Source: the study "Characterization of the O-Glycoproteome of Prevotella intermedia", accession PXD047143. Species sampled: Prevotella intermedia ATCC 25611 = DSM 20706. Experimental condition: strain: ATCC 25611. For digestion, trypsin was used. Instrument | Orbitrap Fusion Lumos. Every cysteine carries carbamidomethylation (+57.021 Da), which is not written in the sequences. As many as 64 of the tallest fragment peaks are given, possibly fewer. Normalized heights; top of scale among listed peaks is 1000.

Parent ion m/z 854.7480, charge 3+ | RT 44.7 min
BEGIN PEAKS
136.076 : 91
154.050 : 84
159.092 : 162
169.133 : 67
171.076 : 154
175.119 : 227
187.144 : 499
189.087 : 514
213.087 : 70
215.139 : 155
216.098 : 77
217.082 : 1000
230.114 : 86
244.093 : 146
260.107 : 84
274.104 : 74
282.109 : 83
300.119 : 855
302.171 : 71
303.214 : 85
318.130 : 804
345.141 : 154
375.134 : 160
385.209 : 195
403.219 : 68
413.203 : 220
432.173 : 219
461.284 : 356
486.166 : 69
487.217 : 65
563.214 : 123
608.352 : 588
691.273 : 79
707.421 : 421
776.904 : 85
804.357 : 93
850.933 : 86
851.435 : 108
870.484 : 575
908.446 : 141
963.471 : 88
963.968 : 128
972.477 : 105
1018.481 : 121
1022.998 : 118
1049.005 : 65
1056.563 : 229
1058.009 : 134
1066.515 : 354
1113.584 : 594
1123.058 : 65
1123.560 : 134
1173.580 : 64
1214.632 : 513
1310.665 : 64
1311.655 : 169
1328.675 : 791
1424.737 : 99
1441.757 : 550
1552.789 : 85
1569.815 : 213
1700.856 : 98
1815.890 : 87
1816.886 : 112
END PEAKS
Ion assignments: y1 = 175.119 | y2 = 303.214 | y4 = 461.284 | y5 = 608.352 | y6 = 707.421 | y7 = 870.484 | y8 = 1056.563 | y9 = 1113.584 | y10 = 1214.632 | y11 = 1328.675 | y12 = 1441.757 | y13 = 1569.815 | y14 = 1700.856 | y14^2+ = 850.933 | y15 = 1815.890 | y15^2+ = 908.446 | y16^2+ = 972.477 | y17^2+ = 1022.998 | y18^2+ = 1066.515 | y19^2+ = 1123.058 | y20^2+ = 1173.580 | b2 = 217.082 | b3 = 318.130 | y11-H2O = 1310.665 | y11-NH3 = 1311.655 | y12-NH3 = 1424.737 | y13-NH3 = 1552.789 | y13-NH3^2+ = 776.904 | y16-H2O^2+ = 963.471 | y16-NH3^2+ = 963.968 | y18-NH3^2+ = 1058.009 | b3-H2O = 300.119 | b4-H2O = 413.203 | a2 = 189.087 | int(TI-CO) = 187.144 | int(TI) = 215.139 | int(NT) = 216.098 | int(TQ) = 230.114 | int(QD) = 244.093 | int(MQ) = 260.107 | int(TIS) = 302.171 | int(TQD) = 345.141 | int(QDM) = 375.134 | int(TIST) = 403.219 | int(STQD) = 432.173 | imm(Y) = 136.076 | imm(W) = 159.092 | y14^2+ isotope = 851.435 | y19^2+ isotope = 1123.560 | y15 isotope = 1816.886
Top hit: SETISTQDMQLNTGWYVFGTKR
Match confidence: confident
Chemical formula: C112H172N30O37S
Precursor mass error: +0.1 ppm
Explained intensity: 91%
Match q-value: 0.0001
Order taken from the database: S1-E2, G19-T20